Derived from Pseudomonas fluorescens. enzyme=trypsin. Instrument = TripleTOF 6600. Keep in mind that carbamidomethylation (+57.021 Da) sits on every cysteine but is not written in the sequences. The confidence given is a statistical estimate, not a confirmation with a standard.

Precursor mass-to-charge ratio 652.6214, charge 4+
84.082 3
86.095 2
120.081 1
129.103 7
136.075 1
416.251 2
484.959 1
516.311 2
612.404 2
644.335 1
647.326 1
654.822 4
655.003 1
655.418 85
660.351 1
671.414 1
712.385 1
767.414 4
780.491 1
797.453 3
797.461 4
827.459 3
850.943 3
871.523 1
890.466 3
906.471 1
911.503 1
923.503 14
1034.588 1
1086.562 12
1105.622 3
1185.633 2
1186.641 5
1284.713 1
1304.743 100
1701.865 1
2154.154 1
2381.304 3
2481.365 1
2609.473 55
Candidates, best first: {"KVIISAPAKGADATVVYGVNHDILR": "fairly high"}
Mods: none | Formula: C117H195N33O34 | Calculated monoisotopic mass: 2606.4544 Da | Mass error: +0.8 ppm | Share of listed intensity explained: 14% | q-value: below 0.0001 | Order not fixed by the main ion series: K1-I4, S5-A6, P7-A8, K9-T14, G18-V19, N20-H21, D22-R25
Ion assignments:
84.082 3 immonium K-NH3
86.095 2 immonium L/I
120.081 1 unassigned
129.103 7 unassigned
136.075 1 immonium Y
416.251 2 unassigned
484.959 1 unassigned
516.311 2 y4
612.404 2 b6
644.335 1 unassigned
647.326 1 unassigned
654.822 4 unassigned
655.003 1 unassigned
655.418 85 unassigned
660.351 1 unassigned
671.414 1 unassigned
712.385 1 unassigned
767.414 4 y6
780.491 1 b8
797.453 3 unassigned
797.461 4 unassigned
827.459 3 unassigned
850.943 3 unassigned
871.523 1 unassigned
890.466 3 unassigned
906.471 1 y8-NH3
911.503 1 unassigned
923.503 14 y8
1034.588 1 unassigned
1086.562 12 y9
1105.622 3 unassigned
1185.633 2 y10
1186.641 5 unassigned
1284.713 1 y11
1304.743 100 unassigned
1701.865 1 unassigned
2154.154 1 y21
2381.304 3 unassigned
2481.365 1 unassigned
2609.473 55 unassigned
Likely also present: TVAYSLAAIPTAK (2+), giving 416.25 -> y4, 871.52 -> y9, 1034.59 -> y10, 1105.62 -> y11